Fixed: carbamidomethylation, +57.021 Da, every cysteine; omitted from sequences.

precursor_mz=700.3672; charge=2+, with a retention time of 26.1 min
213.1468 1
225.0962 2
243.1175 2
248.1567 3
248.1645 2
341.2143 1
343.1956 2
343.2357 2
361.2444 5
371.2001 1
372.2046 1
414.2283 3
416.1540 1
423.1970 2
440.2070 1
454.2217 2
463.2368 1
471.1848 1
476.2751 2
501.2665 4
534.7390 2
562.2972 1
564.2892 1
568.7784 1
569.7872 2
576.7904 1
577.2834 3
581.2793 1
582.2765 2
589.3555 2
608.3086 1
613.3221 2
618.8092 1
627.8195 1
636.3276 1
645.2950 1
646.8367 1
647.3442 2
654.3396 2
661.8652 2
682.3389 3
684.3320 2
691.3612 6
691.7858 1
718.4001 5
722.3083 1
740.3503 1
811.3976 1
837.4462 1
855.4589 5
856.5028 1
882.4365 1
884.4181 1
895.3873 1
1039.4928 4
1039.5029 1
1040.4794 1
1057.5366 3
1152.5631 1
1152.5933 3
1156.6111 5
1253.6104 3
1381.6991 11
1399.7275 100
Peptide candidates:
* KDVAMHELDLTK 0.99
Chemical formula: C60H102N16O20S
Explained intensity: 69%
Bonds covered: 11 of 11
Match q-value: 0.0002
Source protein: 2'-deoxycytidine 5'-triphosphate deaminase (CCNA_02320, A0A0H3C8S3)
Location: 68-79
Neutral mass: 1398.720 Da
Termini: one end was not made by the enzyme
Peak identities:
y2 248.1567
b3 343.1956
y3-H2O 343.2357
y3 361.2444
b4 414.2283
b8-NH3²⁺ 454.2217
y4 476.2751
b10²⁺ 576.7904
y5 589.3555
b11-NH3²⁺ 618.8092
y11²⁺ 636.3276
a6 654.3396
b6 682.3389
precursor-H2O²⁺ 691.3612
y6 718.4001
y7-H2O 837.4462
y7 855.4589
b9 1039.4928
y9 1057.5366
b10 1152.5631
y10 1156.6111
b11 1253.6104
precursor 1399.7275

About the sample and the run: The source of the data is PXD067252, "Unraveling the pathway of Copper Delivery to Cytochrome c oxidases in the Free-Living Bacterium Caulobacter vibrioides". The sample derives from Caulobacter vibrioides NA1000. Conditions of this sample: strain: NA1000; material: whole cells. enzyme=trypsin. The instrument was timsTOF Pro.